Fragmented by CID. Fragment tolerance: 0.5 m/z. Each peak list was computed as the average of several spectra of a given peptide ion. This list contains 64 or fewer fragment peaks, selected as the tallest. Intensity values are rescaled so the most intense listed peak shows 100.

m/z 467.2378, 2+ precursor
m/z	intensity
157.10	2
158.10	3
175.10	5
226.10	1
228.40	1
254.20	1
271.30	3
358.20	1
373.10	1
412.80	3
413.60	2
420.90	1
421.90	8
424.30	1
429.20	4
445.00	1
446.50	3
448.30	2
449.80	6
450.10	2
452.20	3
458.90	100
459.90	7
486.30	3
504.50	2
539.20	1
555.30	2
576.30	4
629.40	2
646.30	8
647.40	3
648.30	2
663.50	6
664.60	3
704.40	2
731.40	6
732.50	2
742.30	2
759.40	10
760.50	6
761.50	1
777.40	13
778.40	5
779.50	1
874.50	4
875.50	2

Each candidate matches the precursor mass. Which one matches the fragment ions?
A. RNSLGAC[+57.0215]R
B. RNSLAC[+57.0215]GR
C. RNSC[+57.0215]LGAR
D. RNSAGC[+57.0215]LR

Answer: D
Matched b and y ions per candidate: 7 for A, 7 for B, 7 for C and 11 for D.

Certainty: 99%
Interpreted peaks:
| m/z | ion |
|---|---|
| 175.10 | y1 +R |
| 448.30 | y3 +C[+57.0215]L |
| 576.30 | y5 +AG |
| 663.50 | y6 +S |
| 777.40 | y7 +N |
| 429.20 | b4 |
| 486.30 | b5 +G |
| 759.40 | b7 +C[+57.0215]L |
| 157.10 | y1-H2O |
| 158.10 | y1-NH3 |
| 254.20 | b2-NH3 |
| 629.40 | b6-NH3 |
| 742.30 | b7-NH3 |
| 731.40 | a7 |
| 664.60 | y6 isotope |
| 760.50 | b7 isotope |
| 778.40 | y7 isotope |